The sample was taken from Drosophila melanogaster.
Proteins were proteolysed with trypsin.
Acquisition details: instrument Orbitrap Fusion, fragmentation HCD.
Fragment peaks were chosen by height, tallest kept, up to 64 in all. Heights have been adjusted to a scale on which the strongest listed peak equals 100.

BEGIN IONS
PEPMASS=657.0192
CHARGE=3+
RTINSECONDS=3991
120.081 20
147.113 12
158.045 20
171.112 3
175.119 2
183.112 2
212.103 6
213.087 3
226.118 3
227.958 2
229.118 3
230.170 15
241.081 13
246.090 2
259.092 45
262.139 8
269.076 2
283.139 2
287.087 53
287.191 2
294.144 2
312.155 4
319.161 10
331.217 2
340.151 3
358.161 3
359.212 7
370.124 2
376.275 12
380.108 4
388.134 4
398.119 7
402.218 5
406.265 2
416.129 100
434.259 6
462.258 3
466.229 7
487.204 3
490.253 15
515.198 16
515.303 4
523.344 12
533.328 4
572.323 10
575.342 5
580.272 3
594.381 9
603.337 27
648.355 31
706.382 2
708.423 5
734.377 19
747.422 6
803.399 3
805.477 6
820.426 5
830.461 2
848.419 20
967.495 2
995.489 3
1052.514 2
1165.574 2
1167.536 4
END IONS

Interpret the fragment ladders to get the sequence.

The precursor sits at m/z 657.0192 with charge 3+, so the neutral mass is 1968.036 Da.

y series, C-terminal end first, starting from the mass of water plus a proton (19.018):
y1 376.275: +357.257 = K(+229.16)
y2 523.344: +147.069 = F
y3 594.381: +71.037 = A
y4 708.423: +114.042 = N
y5 805.477: +97.054 = P
Last y -> MH+ (whole peptide): 1163.57 = an unresolved gap

With a proton (1.007) as the starting point, the b ladder from the N-terminus reads:
b1 287.191: +286.184 = G with the terminal +229.16
b2 434.259: +147.068 = F
b3 533.328: +99.069 = V
b4 648.355: +115.027 = possibly D
b5 747.422: +99.067 = V

The complement of y 805.477 lies 417.15 from b 747.422: an unresolved gap

Putting the steps together: (tmt)-GFV(115.027 Da)V(417.15 Da)PNAFK(tmt). This is not a full sequence.

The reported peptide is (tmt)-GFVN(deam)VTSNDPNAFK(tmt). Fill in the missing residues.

115.027 = N(deam) (calculated 115.027)
417.15 = TSND (calculated 417.150)
Total: 1968.036 Da calculated, 1968.036 Da from the precursor.

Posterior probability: 0.99
Marked peaks: {"648.36": "b4", "120.08": "immonium F", "230.17": "cleaved tag", "523.34": "y2", "376.28": "y1", "594.38": "y3", "434.26": "b2", "747.42": "b5", "805.48": "y5", "708.42": "y4", "533.33": "b3", "287.19": "b1", "406.27": "a2", "830.46": "b6-H2O"}